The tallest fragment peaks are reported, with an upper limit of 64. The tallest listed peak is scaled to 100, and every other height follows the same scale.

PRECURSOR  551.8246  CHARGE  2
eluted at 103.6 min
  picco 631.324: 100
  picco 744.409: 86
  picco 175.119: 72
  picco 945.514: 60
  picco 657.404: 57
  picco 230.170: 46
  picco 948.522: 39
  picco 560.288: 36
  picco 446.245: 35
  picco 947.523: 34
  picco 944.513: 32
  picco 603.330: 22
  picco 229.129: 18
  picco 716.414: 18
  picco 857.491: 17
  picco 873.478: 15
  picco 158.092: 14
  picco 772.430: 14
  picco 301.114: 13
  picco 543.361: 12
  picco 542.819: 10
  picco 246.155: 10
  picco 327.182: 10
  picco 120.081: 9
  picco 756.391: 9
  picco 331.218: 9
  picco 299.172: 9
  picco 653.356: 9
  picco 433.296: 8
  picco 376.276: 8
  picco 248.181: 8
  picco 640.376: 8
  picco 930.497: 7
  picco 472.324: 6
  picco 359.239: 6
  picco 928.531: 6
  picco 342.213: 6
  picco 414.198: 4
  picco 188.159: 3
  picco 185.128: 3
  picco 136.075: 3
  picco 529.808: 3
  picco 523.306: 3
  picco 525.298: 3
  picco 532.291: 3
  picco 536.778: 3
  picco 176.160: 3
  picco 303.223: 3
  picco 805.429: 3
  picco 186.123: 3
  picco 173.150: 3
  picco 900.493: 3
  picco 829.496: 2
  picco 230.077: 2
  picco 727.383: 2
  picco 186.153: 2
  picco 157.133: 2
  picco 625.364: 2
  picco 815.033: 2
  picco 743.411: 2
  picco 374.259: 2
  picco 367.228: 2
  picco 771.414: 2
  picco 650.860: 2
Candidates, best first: {"[TMT6plex]-TDNALIAR": 0.99}
Mods: a TMT 6/10/11-plex tag on the N-terminus; Molecular formula: C44[13C]4H84N13[15N]O15; Monoisotopic mass: 1101.6345 Da; Precursor error: +0.1 ppm; Cleavages seen: 7 of 7; Source protein: Large ribosomal subunit protein uL30 (RPL7, P18124); Observed mass: 1101.635 Da; Order not shown by the fragments: none
Fragment ions:
m/z 175.119: y1
m/z 246.155: y2
m/z 359.239: y3
m/z 472.324: y4
m/z 543.361: y5
m/z 657.404: y6
m/z 772.430: y7
m/z 331.218: b1
m/z 446.245: b2
m/z 560.288: b3
m/z 631.324: b4
m/z 744.409: b5
m/z 857.491: b6
m/z 928.531: b7
m/z 158.092: y1-NH3
m/z 229.129: y2-NH3
m/z 342.213: y3-NH3
m/z 640.376: y6-NH3
m/z 727.383: b5-NH3
m/z 303.223: a1
m/z 532.291: a3
m/z 603.330: a4
m/z 716.414: a5
m/z 829.496: a6
m/z 542.819: prec-H2O++
m/z 157.133: int(AL-CO)
m/z 185.128: int(AL)
m/z 230.077: int(DN)
m/z 299.172: int(NAL)
m/z 301.114: int(DNA)
m/z 414.198: int(DNAL)
m/z 230.170: intact tag

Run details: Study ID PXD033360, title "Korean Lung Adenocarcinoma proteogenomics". The sample derives from Homo sapiens. The proteins had been digested by trypsin. Run on Q Exactive, fragmented with HCD.